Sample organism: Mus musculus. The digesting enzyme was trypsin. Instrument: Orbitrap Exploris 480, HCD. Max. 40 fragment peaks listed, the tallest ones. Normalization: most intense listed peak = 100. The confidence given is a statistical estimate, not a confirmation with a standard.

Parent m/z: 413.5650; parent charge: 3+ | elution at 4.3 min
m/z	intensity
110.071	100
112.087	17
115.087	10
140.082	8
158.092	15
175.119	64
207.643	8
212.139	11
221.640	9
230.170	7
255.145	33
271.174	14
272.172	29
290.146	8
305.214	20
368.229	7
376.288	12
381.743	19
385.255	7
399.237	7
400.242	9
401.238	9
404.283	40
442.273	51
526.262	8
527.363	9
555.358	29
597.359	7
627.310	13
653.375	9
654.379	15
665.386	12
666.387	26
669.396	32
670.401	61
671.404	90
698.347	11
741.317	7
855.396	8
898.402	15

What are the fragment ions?
110.071: Imm-H
112.087: Imm-R-NH3
158.092: y1-NH3
175.119: y1
271.174: b2^2+
305.214: intact tag
376.288: a1
404.283: b1
526.262: y4
627.310: y5
698.347: y6

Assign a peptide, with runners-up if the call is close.
(tmtpro)-VHATSTYR [99%]

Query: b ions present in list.
b1 and b2.

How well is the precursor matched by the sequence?
By calculation the m/z is 413.5653, which means an error of -0.6 ppm.